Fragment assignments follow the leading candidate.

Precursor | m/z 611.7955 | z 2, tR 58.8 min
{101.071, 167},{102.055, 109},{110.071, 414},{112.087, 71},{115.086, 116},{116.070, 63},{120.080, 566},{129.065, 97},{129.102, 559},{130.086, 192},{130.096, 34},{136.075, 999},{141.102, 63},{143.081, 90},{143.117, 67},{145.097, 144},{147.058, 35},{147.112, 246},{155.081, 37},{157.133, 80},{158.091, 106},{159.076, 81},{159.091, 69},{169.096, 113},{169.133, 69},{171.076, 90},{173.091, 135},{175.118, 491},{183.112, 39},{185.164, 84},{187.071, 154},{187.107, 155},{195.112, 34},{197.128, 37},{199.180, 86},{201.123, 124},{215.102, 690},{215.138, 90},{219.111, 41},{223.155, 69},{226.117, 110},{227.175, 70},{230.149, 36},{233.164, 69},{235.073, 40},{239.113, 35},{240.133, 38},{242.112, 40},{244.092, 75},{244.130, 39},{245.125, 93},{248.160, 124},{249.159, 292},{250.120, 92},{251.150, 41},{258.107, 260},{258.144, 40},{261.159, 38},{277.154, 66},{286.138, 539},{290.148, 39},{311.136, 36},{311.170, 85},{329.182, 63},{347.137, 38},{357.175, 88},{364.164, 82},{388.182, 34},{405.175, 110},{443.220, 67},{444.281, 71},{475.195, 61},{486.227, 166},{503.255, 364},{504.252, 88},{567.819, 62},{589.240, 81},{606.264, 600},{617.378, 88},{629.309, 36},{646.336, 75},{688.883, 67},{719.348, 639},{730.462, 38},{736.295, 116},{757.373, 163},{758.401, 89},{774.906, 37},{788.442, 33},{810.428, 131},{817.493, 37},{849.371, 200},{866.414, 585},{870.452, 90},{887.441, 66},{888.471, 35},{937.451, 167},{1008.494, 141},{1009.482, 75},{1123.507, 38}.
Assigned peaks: 175.118: y1 +R; 503.255: y5; 606.264: y6 +C; 719.348: y7 +I; 866.414: y8 +F; 937.451: y9 +A; 1008.494: y10 +A; 1123.507: y11 +D; 215.102: b2 +VD; 286.138: b3 +A; 357.175: b4 +A; 158.091: y1-NH3; 245.125: y2-NH3; 589.240: y6-NH3; 187.107: a2; 258.144: a3; 329.182: a4; 242.112: int PGS; 258.107: int DAA; 290.148: int AAF; 405.175: int DAAF; 112.087: imm. R-NH3; 120.080: imm. F
Best match: VDAAFICPGSSR
Confidence: very strong
Not ruled out: -
Modifications: none
Elemental formula: C52H83N15O17S
Monoisotopic mass: 1221.5812 Da
Share of listed intensity explained: 42%
Cleavages seen: 8 of 11
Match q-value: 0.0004
Measured neutral mass: 1221.576 Da
Peptide ends: one end was not made by the enzyme

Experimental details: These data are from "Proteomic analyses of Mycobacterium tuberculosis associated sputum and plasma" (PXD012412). The study covers Mycobacterium tuberculosis and Homo sapiens. Sample conditions: extract: FASP tryptic digest. Proteolysis: trypsin. The spectra come from Q Exactive, and fragmentation was by HCD.